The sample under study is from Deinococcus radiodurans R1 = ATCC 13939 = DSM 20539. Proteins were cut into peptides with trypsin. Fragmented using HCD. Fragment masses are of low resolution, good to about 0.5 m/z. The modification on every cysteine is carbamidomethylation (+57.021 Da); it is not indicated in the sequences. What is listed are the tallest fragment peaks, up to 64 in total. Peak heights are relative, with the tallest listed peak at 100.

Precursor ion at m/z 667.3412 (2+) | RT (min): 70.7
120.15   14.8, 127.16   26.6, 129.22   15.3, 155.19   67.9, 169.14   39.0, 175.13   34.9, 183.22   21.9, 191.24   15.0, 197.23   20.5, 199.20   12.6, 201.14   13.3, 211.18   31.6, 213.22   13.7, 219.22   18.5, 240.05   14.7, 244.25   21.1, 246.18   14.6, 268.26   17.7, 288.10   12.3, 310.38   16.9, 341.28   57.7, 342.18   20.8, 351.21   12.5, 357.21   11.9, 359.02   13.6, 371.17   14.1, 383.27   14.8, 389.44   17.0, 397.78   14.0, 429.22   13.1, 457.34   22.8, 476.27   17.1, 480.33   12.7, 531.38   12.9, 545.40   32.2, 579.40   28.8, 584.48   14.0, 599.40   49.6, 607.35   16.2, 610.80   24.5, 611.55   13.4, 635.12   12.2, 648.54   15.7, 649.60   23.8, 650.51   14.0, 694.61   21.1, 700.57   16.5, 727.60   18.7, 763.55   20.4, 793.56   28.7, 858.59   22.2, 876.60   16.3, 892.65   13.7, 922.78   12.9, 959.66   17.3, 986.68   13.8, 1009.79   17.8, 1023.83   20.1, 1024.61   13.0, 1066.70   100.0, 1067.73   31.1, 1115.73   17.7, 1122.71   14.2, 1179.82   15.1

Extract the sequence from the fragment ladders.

Precursor: m/z 667.3412; charge: 2+; neutral mass: 1332.668 Da.

From the C-terminus, the y series, with water plus one proton (19.018) as its origin:
y1 175.13: +156.11 = R
y ion 480.33: +305.20 = unidentified residues
y ion 579.40: +99.07 = V
y ion 694.61: +115.21 = D
y ion 793.56: +98.95 = V
y ion 922.78: +129.22 = E
y ion 1009.79: +87.01 = S
y ion 1066.70: +56.91 = G
y ion 1179.82: +113.12 = L/I
From the final y ion to the full peptide (MH+): 153.86 = possibly G + P

b-ion series, N-terminus onward, starting at 1.007 (a proton):
b2 155.19: +154.18 = possibly G + P
b3 268.26: +113.07 = L/I

That gives <gap 154.18>LGSEVDV<gap 305.20>R; these steps do not settle the rest. L is written for L/I.

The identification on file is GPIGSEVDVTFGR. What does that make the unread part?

The gap of 154.18 is GP, calculated 154.074.
The gap of 305.20 is TFG, calculated 305.138.
The whole peptide comes to 1332.667 Da, against 1332.668 measured.

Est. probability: 99%
Marked peaks: 120.15 [imm(F)], 127.16 [a2], 155.19 [b2], 175.13 [y1], 268.26 [b3], 480.33 [y4], 579.40 [y5], 694.61 [y6], 793.56 [y7], 922.78 [y8], 1009.79 [y9], 1066.70 [y10], 1067.73 [y10 isotope], 1179.82 [y11]